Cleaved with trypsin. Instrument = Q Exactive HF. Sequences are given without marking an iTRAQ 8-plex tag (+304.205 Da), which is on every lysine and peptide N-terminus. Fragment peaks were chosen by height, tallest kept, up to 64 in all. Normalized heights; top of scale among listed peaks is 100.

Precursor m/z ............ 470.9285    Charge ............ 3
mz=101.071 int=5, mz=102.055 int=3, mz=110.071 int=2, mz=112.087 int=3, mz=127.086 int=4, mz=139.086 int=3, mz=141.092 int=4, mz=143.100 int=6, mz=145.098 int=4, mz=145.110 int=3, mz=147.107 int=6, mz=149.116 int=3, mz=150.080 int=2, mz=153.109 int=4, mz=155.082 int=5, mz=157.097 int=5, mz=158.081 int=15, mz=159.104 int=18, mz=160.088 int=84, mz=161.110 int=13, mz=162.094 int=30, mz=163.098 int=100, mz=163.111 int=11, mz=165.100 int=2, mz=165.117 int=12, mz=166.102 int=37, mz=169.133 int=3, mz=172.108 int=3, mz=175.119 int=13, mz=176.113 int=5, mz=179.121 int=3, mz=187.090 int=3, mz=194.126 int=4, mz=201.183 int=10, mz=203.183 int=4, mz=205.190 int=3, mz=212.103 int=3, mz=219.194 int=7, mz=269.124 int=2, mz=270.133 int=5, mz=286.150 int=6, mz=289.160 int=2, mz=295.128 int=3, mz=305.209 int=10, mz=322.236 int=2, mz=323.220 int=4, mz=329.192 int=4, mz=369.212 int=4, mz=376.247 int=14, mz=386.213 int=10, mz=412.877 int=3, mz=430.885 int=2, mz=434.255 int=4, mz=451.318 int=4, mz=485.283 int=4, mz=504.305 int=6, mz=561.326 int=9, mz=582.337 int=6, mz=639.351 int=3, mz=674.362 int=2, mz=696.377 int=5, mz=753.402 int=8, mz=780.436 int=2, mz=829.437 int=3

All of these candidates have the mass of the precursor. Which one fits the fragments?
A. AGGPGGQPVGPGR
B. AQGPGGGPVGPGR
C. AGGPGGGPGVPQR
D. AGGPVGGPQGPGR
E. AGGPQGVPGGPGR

Pick B, AQGPGGGPVGPGR. Totals of matched b and y ions: 8 for A, 13 for B, 2 for C, 5 for D and 7 for E.

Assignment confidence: 99%
Matched peaks: 101.071: Imm-Q, 112.087: Imm-R-NH3, 165.100: y3++, 175.119: y1, 305.209: intact tag, 329.192: y3, 376.247: b1, 386.213: y4, 485.283: y5, 504.305: b2, 561.326: b3, 582.337: y6, 639.351: y7, 696.377: y8, 753.402: y9, 829.437: b7